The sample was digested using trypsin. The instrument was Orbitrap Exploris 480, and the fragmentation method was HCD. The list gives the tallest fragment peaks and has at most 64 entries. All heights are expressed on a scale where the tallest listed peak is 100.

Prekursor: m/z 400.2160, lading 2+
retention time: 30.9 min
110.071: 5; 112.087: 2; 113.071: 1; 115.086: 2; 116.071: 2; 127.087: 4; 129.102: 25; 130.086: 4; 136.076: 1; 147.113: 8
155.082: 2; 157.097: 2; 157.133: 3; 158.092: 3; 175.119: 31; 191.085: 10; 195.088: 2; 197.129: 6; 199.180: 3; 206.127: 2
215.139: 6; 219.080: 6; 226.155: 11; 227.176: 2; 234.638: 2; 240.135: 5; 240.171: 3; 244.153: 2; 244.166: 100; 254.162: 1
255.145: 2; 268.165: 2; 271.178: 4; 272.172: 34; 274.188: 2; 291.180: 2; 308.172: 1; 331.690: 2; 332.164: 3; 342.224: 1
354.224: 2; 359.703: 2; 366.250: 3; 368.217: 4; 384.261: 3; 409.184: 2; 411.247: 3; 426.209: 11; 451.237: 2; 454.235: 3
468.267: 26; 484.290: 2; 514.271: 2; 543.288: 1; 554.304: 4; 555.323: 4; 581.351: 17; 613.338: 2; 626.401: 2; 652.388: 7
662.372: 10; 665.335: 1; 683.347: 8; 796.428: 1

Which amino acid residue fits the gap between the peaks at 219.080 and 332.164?
Between the peaks lies a gap of 113.084, matching leucine or isoleucine (L/I), for which the residue mass is 113.084.

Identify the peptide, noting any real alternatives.
M(ox)AIGHVR
Confidence: 99%

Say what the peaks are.
175.12: y1, 274.19: y2, 411.25: y3, 468.27: y4, 234.64: y4²⁺, 581.35: y5, 291.18: y5²⁺, 652.39: y6, 219.08: b2, 332.16: b3, 158.09: y1-NH3, 451.24: y4-NH3, 155.08: b2-CH4SO, 268.17: b3-CH4SO, 191.09: a2, 368.22: prec-CH4SO²⁺, 308.17: int IGH, 110.07: Imm-H, 112.09: Imm-R-NH3

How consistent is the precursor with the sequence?
The calculated value is m/z 400.2158, and the resulting error is +0.5 ppm.

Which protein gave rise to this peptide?
Amidophosphoribosyltransferase (purF, A0A857DGT2), residues 79 to 85.

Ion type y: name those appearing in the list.
y1, y2, y3, y4, y5 and y6.